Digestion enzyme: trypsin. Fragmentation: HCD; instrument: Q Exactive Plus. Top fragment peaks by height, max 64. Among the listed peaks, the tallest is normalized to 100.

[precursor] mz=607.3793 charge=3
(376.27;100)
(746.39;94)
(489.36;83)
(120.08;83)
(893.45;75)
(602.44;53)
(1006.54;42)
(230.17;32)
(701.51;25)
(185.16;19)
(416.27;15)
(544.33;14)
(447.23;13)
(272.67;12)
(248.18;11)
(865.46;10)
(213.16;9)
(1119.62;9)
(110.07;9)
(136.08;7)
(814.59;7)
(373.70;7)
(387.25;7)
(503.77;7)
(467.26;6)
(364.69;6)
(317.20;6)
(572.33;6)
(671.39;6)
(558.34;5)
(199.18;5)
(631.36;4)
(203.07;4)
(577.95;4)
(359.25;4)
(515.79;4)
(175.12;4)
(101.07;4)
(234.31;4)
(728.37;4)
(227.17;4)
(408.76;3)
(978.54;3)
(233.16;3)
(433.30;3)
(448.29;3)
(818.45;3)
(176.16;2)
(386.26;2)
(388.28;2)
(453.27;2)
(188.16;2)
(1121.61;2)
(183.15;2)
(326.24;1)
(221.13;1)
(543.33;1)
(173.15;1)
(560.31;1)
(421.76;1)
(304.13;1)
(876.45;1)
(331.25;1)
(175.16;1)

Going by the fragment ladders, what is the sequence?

For precursor m/z 607.3793 and charge 3+: neutral mass 1819.116 Da.

Stepping through the y ions from the C-terminus, beginning from water plus a proton (19.018):
y1 376.27: +357.25 = K(+229.16)
y2 489.36: +113.09 = L/I
y3 602.44: +113.08 = L/I
y4 701.51: +99.07 = V
y5 814.59: +113.08 = L/I
Whole peptide (MH+) minus the last y ion: 1005.53 = a gap (residues unknown)

b-ion series, N-terminus onward, starting at 1.007 (a proton):
b1 317.20: +316.19 = S with the terminal +229.16
b2 416.27: +99.07 = V
b3 544.33: +128.06 = Q
b4 631.36: +87.03 = S
b5 746.39: +115.03 = D
b6 893.45: +147.06 = F
b7 1006.54: +113.09 = L/I
b8 1119.62: +113.08 = L/I

The sequence assigned to this spectrum is (tmt)-SVQSDFLLVILK(tmt), and its computed mass is 1819.122 Da. Caveat: nothing in these steps tells L from I.

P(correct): 99%
Fragment assignments: [(101.07, "Imm-Q"), (120.08, "Imm-F"), (185.16, "internal LV-CO"), (199.18, "internal LL-CO"), (203.07, "internal SD"), (213.16, "internal LV"), (227.17, "internal LL"), (230.17, "intact tag"), (317.20, "b1+"), (326.24, "internal LLV"), (359.25, "y1-NH3+"), (376.27, "y1+"), (388.28, "a2+"), (416.27, "b2+"), (489.36, "y2+"), (544.33, "b3+"), (602.44, "y3+"), (631.36, "b4+"), (701.51, "y4+"), (728.37, "b5-H2O+"), (746.39, "b5+"), (814.59, "y5+"), (865.46, "a6+"), (893.45, "b6+"), (978.54, "a7+"), (1006.54, "b7+"), (1119.62, "b8+")]